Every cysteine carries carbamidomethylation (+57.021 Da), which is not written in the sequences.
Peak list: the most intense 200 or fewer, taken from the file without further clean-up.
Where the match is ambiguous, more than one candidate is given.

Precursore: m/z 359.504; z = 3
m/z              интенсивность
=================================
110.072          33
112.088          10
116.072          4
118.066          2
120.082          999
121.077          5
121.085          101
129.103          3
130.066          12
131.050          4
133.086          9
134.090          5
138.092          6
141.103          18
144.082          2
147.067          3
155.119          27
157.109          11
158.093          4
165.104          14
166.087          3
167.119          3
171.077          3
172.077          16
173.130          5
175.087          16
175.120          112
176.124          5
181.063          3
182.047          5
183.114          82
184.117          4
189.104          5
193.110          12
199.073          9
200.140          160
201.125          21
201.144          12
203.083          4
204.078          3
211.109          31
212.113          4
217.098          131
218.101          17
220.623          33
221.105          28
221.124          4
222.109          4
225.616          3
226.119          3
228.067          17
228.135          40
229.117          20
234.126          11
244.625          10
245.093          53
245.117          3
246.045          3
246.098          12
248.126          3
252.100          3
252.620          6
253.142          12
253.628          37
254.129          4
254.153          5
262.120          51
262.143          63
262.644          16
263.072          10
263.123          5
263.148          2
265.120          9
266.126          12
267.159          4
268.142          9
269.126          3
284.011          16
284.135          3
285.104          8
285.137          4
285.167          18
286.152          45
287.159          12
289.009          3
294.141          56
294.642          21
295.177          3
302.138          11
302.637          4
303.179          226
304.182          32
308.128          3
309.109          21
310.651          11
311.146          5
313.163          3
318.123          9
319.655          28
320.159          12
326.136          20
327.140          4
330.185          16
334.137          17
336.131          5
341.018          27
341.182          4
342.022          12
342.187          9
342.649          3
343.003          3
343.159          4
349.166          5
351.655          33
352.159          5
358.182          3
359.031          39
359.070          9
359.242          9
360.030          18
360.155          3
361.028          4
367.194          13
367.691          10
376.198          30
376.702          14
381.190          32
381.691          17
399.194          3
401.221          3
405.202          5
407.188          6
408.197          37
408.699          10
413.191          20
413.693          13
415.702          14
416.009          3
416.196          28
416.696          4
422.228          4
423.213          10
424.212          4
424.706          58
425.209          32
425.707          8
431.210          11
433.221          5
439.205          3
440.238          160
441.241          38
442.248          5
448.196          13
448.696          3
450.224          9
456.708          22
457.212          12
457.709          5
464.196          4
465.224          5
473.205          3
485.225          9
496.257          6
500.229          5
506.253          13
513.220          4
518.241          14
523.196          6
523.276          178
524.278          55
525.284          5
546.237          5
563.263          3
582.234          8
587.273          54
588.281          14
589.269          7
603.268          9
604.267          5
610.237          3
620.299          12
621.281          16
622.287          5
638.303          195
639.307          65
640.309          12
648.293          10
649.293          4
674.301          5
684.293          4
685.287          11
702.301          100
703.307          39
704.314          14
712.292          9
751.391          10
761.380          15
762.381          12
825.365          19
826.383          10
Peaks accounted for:
* 120.082 = immonium F
* 303.179 = y2
* 638.303 = y5-CH4SO
* 523.276 = y4-CH4SO
* 440.238 = y3
* 200.140 = internal NL-CO
* 175.120 = y1
* 121.085 = immonium F 13C
* 702.301 = y5
* 639.307 = y5-CH4SO 13C
* 262.143 = y4-CH4SO^2
* 294.141 = y4^2
* 524.278 = y4-CH4SO 13C
* 587.273 = y4
* 245.093 = b2-NH3
* 262.120 = b2
* 286.152 = y2-NH3
* 228.135 = internal NL
* 703.307 = y5 13C
* 441.241 = y3 13C
* 408.197 = y6^2
* 110.072 = immonium H
* 220.623 = y3^2
* 351.655 = y5^2
* 304.182 = y2 13C
* 376.198 = y6-CH4SO^2
* 319.655 = y5-CH4SO^2
* 456.708 = y7-NH3^2
* 294.642 = y4^2 13C
* 201.125 = internal LD-CO
* 229.117 = internal LD
* 285.167 = y2-H2O
* 262.644 = y4-CH4SO^2 13C
* 588.281 = y4 13C
* 704.314 = y5 13C2
* 376.702 = y6-CH4SO^2 13C
* 201.144 = internal NL-CO 13C
* 266.126 = internal HQ
* 457.212 = y7-NH3^2 13C
* 640.309 = y5-CH4SO 13C2
* 246.098 = b2-NH3 13C
* 320.159 = y5-CH4SO^2 13C
* 234.126 = a2
* 157.109 = y1-H2O
* 751.391 = y6-CH4SO
* 423.213 = y3-NH3
* 408.699 = y6^2 13C
* 112.088 = immonium R-NH3
* 263.072 = internal DM[Oxidation]
* 285.104 = internal M[Oxidation]H
* 352.159 = y5^2 13C
* 465.224 = y7^2
* 442.248 = y3 13C2
* 525.284 = y4-CH4SO 13C2
* 176.124 = y1 13C
* 457.709 = y7-NH3^2 13C2
* 433.221 = y7-CH4SO^2
* 684.293 = y5-H2O
* 221.124 = y3^2 13C
* 422.228 = y3-H2O
* 424.212 = y3-NH3 13C
* 158.093 = y1-NH3
* 399.194 = y6-H2O^2
* 342.649 = y5-H2O^2
* 473.205 = b4-NH3
* 263.148 = y4-CH4SO^2 13C2
Peptide call: FNLDM[Oxidation]HQR - secure
Mods: oxidation on M5
Molecular formula: C45H69N15O14S
Explained intensity: 69%
Precursor neutral mass: 1075.490 Da
Order not fixed by the main ion series: none

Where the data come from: The sample was sourced from Homo sapiens. Proteolysis was carried out with trypsin. Fragmentation | HCD.